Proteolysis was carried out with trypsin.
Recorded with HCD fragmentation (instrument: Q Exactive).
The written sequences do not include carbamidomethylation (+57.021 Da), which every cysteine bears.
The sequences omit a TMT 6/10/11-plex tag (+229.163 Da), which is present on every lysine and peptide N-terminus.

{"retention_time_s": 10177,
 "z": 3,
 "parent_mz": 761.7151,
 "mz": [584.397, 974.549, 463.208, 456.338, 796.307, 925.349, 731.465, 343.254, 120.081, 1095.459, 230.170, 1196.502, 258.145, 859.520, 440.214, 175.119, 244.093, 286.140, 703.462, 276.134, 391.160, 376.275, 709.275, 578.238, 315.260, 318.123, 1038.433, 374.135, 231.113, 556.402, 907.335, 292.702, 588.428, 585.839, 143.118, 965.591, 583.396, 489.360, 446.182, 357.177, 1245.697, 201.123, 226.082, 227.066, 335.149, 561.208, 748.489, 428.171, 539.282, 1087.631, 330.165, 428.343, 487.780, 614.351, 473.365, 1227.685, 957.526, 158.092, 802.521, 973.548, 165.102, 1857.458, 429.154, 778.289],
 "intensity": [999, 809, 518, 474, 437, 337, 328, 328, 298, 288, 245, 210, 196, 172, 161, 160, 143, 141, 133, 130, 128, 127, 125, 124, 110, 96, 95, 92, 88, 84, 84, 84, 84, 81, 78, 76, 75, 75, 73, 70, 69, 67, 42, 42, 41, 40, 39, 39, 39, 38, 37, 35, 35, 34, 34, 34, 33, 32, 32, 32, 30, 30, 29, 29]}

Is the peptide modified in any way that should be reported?
Nope.

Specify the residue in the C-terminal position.
Arginine, written R.

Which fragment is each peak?
175.119 → y1
335.149 → y2
463.208 → y3
578.238 → y4
709.275 → y5
796.307 → y6
925.349 → y7
1038.433 → y8
1095.459 → y9
1196.502 → y10
343.254 → b1
456.338 → b2
584.397 → b3
731.465 → b4
859.520 → b5
974.549 → b6
1087.631 → b7
1245.697 → b9
158.092 → y1-NH3
318.123 → y2-NH3
446.182 → y3-NH3
561.208 → y4-NH3
778.289 → y6-H2O
907.335 → y7-H2O
957.526 → b6-NH3
1227.685 → b9-H2O
315.260 → a1
428.343 → a2
556.402 → a3
244.093 → int QD
276.134 → int QF
330.165 → int DLT
357.177 → int QDL
391.160 → int FQD
120.081 → imm. F
230.170 → whole tag

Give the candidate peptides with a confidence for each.
LLQFQDLTGIESMDQCR
P(correct): 99%

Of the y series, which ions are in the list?
y1, y2, y3, y4, y5, y6, y7, y8, y9 and y10.

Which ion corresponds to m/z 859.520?
m/z 859.520 is due to b5, that is, the first 5 residues (LLQFQ), charge 1+.

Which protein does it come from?
FAS-associated factor 2 (FAF2, Q96CS3), residues 17 to 33.

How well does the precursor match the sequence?
The computed m/z is 761.7152; the error is therefore -0.1 ppm.